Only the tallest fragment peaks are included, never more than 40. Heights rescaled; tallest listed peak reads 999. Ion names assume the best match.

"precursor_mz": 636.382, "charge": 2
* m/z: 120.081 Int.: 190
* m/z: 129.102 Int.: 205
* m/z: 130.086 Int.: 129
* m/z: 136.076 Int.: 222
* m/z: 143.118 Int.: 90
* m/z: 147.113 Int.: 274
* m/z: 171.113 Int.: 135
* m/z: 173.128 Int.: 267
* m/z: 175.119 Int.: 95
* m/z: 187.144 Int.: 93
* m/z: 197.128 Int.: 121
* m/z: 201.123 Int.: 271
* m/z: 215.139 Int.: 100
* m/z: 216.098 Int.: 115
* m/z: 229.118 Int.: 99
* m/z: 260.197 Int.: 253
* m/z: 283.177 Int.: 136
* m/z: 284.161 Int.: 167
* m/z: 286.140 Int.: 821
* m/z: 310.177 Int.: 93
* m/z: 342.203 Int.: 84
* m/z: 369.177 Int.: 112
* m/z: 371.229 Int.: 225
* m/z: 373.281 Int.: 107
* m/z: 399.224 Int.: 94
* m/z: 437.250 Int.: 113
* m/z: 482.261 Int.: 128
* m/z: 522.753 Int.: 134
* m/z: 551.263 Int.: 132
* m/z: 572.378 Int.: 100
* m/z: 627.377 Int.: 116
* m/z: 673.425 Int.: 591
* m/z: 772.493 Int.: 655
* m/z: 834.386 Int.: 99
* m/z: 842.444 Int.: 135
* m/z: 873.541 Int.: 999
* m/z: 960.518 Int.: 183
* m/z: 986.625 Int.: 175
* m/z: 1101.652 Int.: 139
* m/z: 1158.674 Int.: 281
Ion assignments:
147.11	y1 +K
260.20	y2 +L
373.28	y3 +I
572.38	y5 +QA
673.43	y6 +T
772.49	y7 +V
873.54	y8 +T
986.63	y9 +L
1101.65	y10 +N[+0.9840]
1158.67	y11 +G
171.11	b2 +LG
286.14	b3 +N[+0.9840]
399.22	b4 +L
129.10	y1-H2O
130.09	y1-NH3
482.26	b5-H2O
143.12	a2
371.23	a4
627.38	parent-H2O^2
173.13	int TV-CO
187.14	int LT-CO
197.13	int LT-H2O
201.12	int TV
215.14	int LT
229.12	int N[+0.9840]L
Top hit: LGN[+0.9840]LTVTQAILK (very high)
Modified residues: deamidation on N3
Bonds covered: 10 of 11
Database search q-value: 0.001
Source protein: Metalloreductase STEAP4 (STEAP4, Q687X5)
Species: Homo sapiens
Neutral mass: 1270.749 Da

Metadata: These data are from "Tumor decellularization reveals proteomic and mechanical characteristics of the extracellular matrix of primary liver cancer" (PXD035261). This sample is of Homo sapiens origin. The digestion used trypsin. The mass spectrometer used was Orbitrap Fusion Lumos, with HCD as the fragmentation method.